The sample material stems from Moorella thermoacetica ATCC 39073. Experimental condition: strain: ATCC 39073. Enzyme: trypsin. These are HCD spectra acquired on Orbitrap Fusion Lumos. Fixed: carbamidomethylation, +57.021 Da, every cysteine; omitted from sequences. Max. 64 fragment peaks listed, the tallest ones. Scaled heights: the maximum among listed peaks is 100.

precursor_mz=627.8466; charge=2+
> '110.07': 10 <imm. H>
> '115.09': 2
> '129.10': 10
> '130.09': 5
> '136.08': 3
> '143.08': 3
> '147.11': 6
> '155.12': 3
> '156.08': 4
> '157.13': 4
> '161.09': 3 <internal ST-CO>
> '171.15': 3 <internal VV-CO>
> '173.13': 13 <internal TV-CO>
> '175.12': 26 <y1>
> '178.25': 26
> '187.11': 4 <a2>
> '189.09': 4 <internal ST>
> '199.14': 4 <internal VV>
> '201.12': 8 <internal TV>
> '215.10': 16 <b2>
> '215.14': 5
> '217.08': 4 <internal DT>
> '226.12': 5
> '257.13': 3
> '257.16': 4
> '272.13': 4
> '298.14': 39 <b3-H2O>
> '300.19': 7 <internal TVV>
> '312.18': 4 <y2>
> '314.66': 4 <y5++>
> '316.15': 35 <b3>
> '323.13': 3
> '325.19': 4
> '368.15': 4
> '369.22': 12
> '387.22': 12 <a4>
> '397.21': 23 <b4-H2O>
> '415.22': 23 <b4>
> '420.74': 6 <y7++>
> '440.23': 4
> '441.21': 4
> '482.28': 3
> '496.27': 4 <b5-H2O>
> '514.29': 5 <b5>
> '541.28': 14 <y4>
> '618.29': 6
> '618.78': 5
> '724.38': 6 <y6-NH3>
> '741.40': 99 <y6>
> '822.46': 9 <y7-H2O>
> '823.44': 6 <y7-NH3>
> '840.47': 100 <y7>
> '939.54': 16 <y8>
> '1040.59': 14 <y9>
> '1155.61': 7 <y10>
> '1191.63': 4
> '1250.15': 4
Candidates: {"VDTVVISTQHR": 0.99}
Modified residues: none
Molecular formula: C53H91N17O18
Precursor neutral mass: 1253.679 Da
Residues whose order the peaks leave open: T8-Q9